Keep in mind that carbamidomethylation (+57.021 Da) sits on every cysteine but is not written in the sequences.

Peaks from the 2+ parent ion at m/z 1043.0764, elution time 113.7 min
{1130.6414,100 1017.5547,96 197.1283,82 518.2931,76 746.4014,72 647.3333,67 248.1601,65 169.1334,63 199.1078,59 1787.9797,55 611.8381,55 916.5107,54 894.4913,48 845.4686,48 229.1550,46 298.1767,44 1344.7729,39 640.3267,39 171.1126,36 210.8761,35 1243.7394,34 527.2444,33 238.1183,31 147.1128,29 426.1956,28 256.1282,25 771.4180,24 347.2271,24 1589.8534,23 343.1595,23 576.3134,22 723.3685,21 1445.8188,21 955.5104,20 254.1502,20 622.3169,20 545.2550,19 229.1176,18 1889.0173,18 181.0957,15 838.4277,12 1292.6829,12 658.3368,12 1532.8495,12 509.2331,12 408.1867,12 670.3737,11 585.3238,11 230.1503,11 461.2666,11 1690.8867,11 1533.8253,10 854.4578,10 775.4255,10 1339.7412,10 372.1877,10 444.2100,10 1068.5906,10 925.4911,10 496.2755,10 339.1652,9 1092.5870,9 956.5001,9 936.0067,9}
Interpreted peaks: 1130.6414 (y(11)), 1017.5547 (y(10)), 197.1283 (b(2)), 518.2931 (y(5)), 746.4014 (y(7)), 647.3333 (y(6)), 248.1601 (y(2)), 169.1334 (a(2)), 199.1078 (internal PT), 1787.9797 (y(18)), 916.5107 (y(9)), 894.4913 (y(18)(2+)), 845.4686 (y(8)), 298.1767 (b(3)), 1344.7729 (y(13)), 640.3267 (b(7)), 171.1126 (internal AV), 1243.7394 (y(12)), 238.1183 (internal PTG-18), 147.1128 (y(1)), 256.1282 (internal PTG), 347.2271 (y(3)), 1589.8534 (y(16)), 343.1595 (internal PTGS), 723.3685 (b(8)-18), 1445.8188 (y(14)), 955.5104 (b(10)), 622.3169 (b(7)-18), 545.2550 (internal PTGSTT), 229.1176 (internal VE), 1889.0173 (y(19)), 181.0957 (internal PT-18), 1532.8495 (y(15)), 230.1503 (y(2)-18), 461.2666 (y(4)), 1339.7412 (b(14)), 372.1877 (internal GNVT), 444.2100 (internal PTGST), 1068.5906 (b(11)), 496.2755 (b(5)), 936.0067 (y(19)-18(2+))
Ranking: {"VPTPTGSTTILTAVVEGNVTK": "firm"}
Modifications: none | Formula: C91H157N23O32 | Error: +0.8 ppm | Intensity explained: 78% | Backbone bonds with an ion: 18 of 20 | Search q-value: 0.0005 | Observed mass: 2084.138 Da | Order not shown by the fragments: V1-P2, P4-T5

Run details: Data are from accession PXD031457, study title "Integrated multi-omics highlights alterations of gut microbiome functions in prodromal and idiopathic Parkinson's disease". Conditions of this sample: organism: human gut metagenome; material: feces; clinical group: idiopathic REM sleep behaviour disorder. Digestion of the proteins employed trypsin. Mass spectrometer: Q Exactive HF.